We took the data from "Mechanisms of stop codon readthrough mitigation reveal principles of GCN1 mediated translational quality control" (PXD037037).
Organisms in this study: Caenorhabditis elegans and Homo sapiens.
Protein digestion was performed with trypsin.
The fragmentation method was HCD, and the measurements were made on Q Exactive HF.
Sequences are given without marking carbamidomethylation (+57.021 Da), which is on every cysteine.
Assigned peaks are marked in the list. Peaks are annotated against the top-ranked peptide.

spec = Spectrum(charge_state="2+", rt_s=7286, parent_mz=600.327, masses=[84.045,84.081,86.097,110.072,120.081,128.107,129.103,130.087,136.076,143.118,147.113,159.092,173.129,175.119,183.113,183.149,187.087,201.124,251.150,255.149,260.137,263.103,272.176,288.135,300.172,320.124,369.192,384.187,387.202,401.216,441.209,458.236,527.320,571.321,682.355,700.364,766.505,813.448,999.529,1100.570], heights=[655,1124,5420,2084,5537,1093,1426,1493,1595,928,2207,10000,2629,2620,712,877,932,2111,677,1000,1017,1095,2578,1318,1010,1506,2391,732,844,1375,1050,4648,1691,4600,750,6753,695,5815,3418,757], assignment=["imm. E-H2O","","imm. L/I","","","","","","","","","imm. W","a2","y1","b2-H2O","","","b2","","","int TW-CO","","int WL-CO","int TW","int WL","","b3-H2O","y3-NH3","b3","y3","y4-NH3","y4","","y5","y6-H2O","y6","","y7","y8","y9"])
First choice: VTWLEIGPER
Conf.: confident, 99%
Mods: none
Calculated monoisotopic mass: 1198.6346 Da
Intensity explained: 71%
Bonds covered: 8 of 9
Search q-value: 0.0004
Taxon: Caenorhabditis elegans
Precursor neutral mass: 1198.639 Da